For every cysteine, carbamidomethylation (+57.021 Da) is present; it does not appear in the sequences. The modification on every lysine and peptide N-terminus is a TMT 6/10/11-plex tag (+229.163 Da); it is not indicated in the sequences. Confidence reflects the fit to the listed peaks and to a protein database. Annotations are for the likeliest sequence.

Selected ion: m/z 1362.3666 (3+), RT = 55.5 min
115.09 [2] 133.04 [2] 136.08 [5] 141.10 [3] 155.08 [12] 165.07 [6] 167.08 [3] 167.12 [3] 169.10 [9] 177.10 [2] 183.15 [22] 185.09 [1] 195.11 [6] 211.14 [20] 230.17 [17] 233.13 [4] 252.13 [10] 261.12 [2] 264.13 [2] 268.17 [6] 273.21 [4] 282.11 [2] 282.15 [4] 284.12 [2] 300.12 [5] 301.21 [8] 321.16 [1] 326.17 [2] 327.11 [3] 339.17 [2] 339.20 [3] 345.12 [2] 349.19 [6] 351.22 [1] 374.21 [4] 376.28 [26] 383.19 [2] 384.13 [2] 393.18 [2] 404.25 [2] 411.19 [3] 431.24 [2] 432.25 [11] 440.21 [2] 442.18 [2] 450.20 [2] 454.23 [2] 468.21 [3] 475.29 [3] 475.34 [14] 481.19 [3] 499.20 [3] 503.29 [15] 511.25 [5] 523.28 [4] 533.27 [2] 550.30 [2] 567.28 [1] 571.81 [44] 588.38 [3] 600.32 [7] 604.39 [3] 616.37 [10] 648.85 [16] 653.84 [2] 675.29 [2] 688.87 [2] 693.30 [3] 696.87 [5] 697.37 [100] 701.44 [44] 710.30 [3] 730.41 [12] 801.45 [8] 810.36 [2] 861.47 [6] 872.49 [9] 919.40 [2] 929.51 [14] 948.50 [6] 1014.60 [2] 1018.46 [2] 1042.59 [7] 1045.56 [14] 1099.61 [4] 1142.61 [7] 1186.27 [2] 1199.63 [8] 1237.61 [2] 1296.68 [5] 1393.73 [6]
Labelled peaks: 376.28 = y1 +K, 475.34 = y2 +V, 604.39 = y3 +E, 701.44 = y4 +P, 351.22 = y4^2, 861.47 = y5 +C, 431.24 = y5^2, 948.50 = y6 +S, 1045.56 = y7 +P, 523.28 = y7^2, 1142.61 = y8 +P, 571.81 = y8^2, 1199.63 = y9 +G, 600.32 = y9^2, 1296.68 = y10 +P, 648.85 = y10^2, 1393.73 = y11 +P, 697.37 = y11^2, 301.21 = b1 +A, 432.25 = b2 +M, 503.29 = b3 +A, 616.37 = b4 +I, 730.41 = b5 +N, 801.45 = b6 +A, 872.49 = b7 +A, 929.51 = b8 +G, 1042.59 = b9 +I, 1099.61 = b10 +G, 273.21 = a1, 404.25 = a2, 475.29 = a3, 588.38 = a4, 1014.60 = a9, 141.10 = internal PA-28, 155.08 = internal GP, 167.08 = internal PS-18, 167.12 = internal PP-28, 169.10 = internal PA, 183.15 = internal PI-28, 185.09 = internal PS, 195.11 = internal PP, 211.14 = internal PI, 233.13 = internal YP-28, 252.13 = internal GPP, 261.12 = internal YP, 264.13 = internal PPS-18, 268.17 = internal IGP, 282.11 = internal PSD-18, 282.15 = internal PPS, 284.12 = internal DPA, 300.12 = internal PSD, 326.17 = internal DPI, 327.11 = internal PSC-18, 339.17 = internal GPPS, 339.20 = internal PAVA, 345.12 = internal PSC, 349.19 = internal PPGP, 374.21 = internal PIY, 383.19 = internal DPAV, 411.19 = internal PPSE, 442.18 = internal PPSC, 468.21 = internal PSDPA, 511.25 = internal PAVAGD, 533.27 = internal PPGPPS, 567.28 = internal PSDPAV, 133.04 = immonium C(cam), 136.08 = immonium Y, 230.17 = intact tag
Leading candidate: AMAINAAGIGPPSEPSDPAVAGDPIYPPGPPSCPEVK (99%)
Chemical formula: C176[13C]8H288N42[15N]2O56S2; Calculated mass: 4084.0691 Da; Bonds covered: 21 of 36; Source protein: Titin (Ttn, A2ASS6); Residues: 17467-17503; Neutral mass: 4084.078 Da

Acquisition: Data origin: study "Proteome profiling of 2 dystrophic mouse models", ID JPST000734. This one is from Mus musculus. Conditions of this sample: strain: C57BL/6 background; material: tibialis anterior muscle; health: mixed: healthy and Duchenne muscular dystrophy models; time: 80 weeks of age; multiplexed genotypes: wild type, mdx, mdx52 (3 mice each); fraction: IEF fraction 08. Protein cleavage by trypsin. MS/MS on Q Exactive, fragmentation by HCD.